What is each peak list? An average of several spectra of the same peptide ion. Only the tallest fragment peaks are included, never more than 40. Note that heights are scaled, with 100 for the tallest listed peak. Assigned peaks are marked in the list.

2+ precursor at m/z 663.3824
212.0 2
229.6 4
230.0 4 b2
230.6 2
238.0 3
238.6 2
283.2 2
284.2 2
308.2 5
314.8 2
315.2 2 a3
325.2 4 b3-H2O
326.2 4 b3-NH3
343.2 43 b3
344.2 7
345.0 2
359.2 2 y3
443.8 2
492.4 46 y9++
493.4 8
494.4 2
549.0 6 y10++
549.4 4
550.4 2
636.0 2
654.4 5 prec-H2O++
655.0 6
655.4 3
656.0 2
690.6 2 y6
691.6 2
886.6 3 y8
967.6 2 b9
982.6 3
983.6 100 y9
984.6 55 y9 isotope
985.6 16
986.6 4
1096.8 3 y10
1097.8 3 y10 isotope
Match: NDIPPVFAIIAR
Conf.: very likely, 90%
Modified residues: none; Calculated monoisotopic mass: 1324.7503 Da; Cleavages seen: 5 of 11; Stretches of unproven order: N1-D2, P5-V6, F7-I9, I10-R12

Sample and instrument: The sample was sourced from Danio rerio. Note that fragmentation was by CID. Fragment m/z values are accurate only to about 0.5.